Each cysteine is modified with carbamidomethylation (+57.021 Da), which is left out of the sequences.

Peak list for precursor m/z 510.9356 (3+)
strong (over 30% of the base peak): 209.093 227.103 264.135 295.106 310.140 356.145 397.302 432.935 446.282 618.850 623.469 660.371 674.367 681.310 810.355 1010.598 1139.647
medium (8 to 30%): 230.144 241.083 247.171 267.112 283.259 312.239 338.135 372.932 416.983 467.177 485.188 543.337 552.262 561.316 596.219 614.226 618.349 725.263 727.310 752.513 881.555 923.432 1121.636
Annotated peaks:
y10++	618.850
y8+	1010.598
b7-H3PO4+	810.355
internal PE	227.103
y3+	397.302
y11-H3PO4++	660.371
y5+	623.469
internal PE-H2O	209.093
b6-H3PO4+	681.310
y9+	1139.647
b2+	295.106
internal PEE	356.145
y6+	752.513
b5-H3PO4+	552.262
y2+	283.259
y7+	881.555
internal PEE-H2O	338.135
internal NK(+4)	247.171
internal PEEE	485.188
y9-H2O+	1121.636
b8-H3PO4+	923.432
y5++	312.239
a2+	267.112
y9-H2O++	561.316
Proposed sequence: LT(ph)PEEEEILNK(+4)K(+4), 99%
Modified residues: phosphorylation on T2, a SILAC label on K11 and a SILAC label on K12
Chemical formula: C63H100[2H]8N15O26P
Calculated mass: 1529.7830 Da
Matched intensity: 69%
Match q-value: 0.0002
Source protein: Small ribosomal subunit protein eS8 (RPS8, P62241)
Location: 129-140
Measured neutral mass: 1529.785 Da
Order not fixed by the main ion series: L1-T2

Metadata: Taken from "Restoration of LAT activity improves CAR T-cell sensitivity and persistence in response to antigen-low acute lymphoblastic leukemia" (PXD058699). Biological source: Homo sapiens. The sample: strain: Jurkat (CD22BBz CAR clone) co-incubated with NALM6; material: cells; time: 15 min co-incubation; extract: phosphopeptides (TiO2 and Fe-NTA enrichment); fraction: high pH fraction 11. Digestion: trypsin. Instrument = Q Exactive HF-X; fragmentation = HCD.